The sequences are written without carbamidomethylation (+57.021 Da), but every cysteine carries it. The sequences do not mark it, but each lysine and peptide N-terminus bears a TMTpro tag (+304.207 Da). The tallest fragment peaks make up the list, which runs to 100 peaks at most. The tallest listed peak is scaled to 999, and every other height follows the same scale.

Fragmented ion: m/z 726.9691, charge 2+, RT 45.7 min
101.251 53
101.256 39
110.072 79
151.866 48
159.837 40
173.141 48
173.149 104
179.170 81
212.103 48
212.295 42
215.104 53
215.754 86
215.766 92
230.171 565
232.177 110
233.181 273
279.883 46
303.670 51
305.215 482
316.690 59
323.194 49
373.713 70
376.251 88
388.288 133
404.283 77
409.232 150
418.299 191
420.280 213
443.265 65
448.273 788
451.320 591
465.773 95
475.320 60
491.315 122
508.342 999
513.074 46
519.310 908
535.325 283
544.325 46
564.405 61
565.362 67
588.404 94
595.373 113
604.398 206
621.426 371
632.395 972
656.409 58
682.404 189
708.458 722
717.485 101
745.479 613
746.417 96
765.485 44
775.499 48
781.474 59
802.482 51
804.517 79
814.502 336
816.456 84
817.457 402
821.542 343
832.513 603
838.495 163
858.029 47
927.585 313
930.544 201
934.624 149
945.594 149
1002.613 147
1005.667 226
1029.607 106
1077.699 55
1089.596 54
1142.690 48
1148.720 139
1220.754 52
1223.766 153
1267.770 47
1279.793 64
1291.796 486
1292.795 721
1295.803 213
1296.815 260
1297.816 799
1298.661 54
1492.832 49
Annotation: 451.320 y1 | 508.342 y2 | 621.426 y3 | 708.458 y4 | 821.542 y5 | 934.624 y6 | 1005.667 y7 | 448.273 b1 | 519.310 b2 | 632.395 b3 | 745.479 b4 | 832.513 b5 | 945.594 b6 | 1002.613 b7 | 804.517 y5-NH3 | 814.502 b5-H2O | 927.585 b6-H2O | 420.280 a1 | 491.315 a2 | 604.398 a3 | 717.485 a4 | 305.215 tag ion
Sequences that fit:
1. E[+14.0157]ALLSIGK: 90%
Modifications: methylation on E1 | Monoisotopic mass: 1451.9209 Da | Organism: Homo sapiens

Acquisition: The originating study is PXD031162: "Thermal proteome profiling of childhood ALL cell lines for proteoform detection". The sample comes from Homo sapiens. Experimental condition: material: cells; health: childhood B cell precursor acute lymphoblastic leukemia; extract: soluble protein after heat treatment; fraction: 56. Protease for the digest: trypsin. Setup: Q Exactive HF, HCD.